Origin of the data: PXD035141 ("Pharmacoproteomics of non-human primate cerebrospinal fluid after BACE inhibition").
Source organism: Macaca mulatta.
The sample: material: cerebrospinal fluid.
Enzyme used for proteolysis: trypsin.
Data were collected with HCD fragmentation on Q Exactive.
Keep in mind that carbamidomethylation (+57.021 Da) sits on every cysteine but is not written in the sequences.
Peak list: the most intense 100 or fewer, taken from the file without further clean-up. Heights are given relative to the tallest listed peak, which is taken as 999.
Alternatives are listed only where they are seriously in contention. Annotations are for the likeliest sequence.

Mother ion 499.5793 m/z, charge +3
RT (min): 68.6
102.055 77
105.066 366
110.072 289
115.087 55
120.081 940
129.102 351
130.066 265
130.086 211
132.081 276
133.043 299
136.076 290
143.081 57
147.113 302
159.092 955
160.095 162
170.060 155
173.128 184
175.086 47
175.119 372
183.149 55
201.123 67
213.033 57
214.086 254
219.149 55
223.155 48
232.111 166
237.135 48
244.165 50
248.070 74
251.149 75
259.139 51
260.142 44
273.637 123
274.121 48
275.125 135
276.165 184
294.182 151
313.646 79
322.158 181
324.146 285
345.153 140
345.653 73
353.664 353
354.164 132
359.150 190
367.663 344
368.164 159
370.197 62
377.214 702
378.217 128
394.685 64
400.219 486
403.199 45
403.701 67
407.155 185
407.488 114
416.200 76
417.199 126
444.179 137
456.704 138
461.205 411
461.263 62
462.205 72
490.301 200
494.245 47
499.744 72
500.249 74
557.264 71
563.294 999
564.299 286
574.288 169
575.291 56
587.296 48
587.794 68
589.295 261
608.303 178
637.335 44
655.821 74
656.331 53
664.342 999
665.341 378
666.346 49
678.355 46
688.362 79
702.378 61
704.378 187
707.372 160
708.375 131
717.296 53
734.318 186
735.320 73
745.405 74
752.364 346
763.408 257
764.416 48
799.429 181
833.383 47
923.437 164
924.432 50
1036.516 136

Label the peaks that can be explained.
563.294	y4
664.342	y5
159.092	immonium W
377.214	y3
461.205	b3
665.341	y5 iso1
175.119	y1
367.663	b5²⁺
133.043	immonium C(cam)
110.072	immonium H
564.299	y4 iso1
324.146	b2
763.408	y6
734.318	b5
276.165	y2
173.128	int. VT-CO
574.288	b4
923.437	y7
160.095	immonium W iso1
368.164	b5²⁺ iso1
1036.516	y8
275.125	int. HH
378.217	y3 iso1
417.199	b6²⁺
273.637	y4-NH3²⁺
251.149	int. HI
745.405	y6-H2O
655.821	y10²⁺
735.320	b5 iso1
462.205	b3 iso1
587.794	y9²⁺ iso1
201.123	int. VT
575.291	b4 iso1
259.139	y2-NH3
924.432	y7 iso1
666.346	y5 iso2
587.296	y9²⁺
764.416	y6 iso1
223.155	int. HI-CO
274.121	int. IC
833.383	b6

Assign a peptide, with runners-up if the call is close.
WHHICVTWTTR
How sure: 99%

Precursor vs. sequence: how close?
The calculated m/z is 499.5787, so the error is +1.2 ppm.

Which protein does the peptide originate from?
Neuronal pentraxin-1 (NPTX1, F7BPE4), residues 312 to 322 (other genes whose proteins hold it: 3).

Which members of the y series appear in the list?
y1, y2, y3, y4, y5, y6, y7, y8, y9 and y10.